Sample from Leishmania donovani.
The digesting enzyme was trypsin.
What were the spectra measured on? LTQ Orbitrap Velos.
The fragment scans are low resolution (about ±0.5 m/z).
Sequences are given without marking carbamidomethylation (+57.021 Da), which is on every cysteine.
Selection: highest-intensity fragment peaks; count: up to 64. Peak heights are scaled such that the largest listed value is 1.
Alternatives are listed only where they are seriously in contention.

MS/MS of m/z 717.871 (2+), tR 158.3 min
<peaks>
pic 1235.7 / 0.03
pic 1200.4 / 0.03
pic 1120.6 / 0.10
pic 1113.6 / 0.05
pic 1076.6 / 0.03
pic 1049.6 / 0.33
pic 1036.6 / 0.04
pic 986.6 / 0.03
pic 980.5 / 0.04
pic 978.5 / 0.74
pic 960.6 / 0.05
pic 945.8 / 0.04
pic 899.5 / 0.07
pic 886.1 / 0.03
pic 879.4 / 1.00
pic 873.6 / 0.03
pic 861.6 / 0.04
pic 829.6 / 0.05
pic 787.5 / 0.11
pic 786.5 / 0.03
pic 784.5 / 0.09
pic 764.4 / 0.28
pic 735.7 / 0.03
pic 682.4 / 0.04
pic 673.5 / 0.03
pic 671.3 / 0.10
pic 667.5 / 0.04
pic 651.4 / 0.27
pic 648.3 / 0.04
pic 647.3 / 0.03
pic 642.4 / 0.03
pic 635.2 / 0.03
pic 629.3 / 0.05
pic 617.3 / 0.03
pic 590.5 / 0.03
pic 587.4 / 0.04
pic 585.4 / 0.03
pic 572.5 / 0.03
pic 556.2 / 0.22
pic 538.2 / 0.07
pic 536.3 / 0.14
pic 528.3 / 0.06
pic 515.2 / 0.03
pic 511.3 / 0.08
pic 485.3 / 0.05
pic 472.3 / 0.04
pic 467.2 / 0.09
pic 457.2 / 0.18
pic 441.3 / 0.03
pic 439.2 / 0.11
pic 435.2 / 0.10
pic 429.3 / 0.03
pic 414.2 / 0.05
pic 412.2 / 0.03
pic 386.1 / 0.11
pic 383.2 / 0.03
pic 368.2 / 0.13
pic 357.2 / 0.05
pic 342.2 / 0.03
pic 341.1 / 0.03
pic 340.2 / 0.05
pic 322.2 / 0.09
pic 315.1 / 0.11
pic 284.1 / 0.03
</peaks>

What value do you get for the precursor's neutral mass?
A neutral mass of 1433.727 Da follows from (m/z − 1.00728) × 2.

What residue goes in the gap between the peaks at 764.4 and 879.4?
The gap comes to 115.0. The residue that fits is aspartate (D), residue mass 115.0.

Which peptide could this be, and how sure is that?
AGADAAVDLDTLFR
Chance of being right: 99%
Next best: none

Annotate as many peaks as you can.
b4+ 315.1, y2+ 322.2, b5-H2O+ 368.2, b5+ 386.1, a6+ 429.3, y3+ 435.2, b6-H2O+ 439.2, b6+ 457.2, a7+ 528.3, y4+ 536.3, b7-H2O+ 538.2, b7+ 556.2, y5+ 651.4, b8+ 671.3, y13++ 682.4, y6+ 764.4, b9+ 784.5, y7+ 879.4, b10+ 899.5, y8-H2O+ 960.6, y8+ 978.5, y9+ 1049.6, b12+ 1113.6, y10+ 1120.6, y11+ 1235.7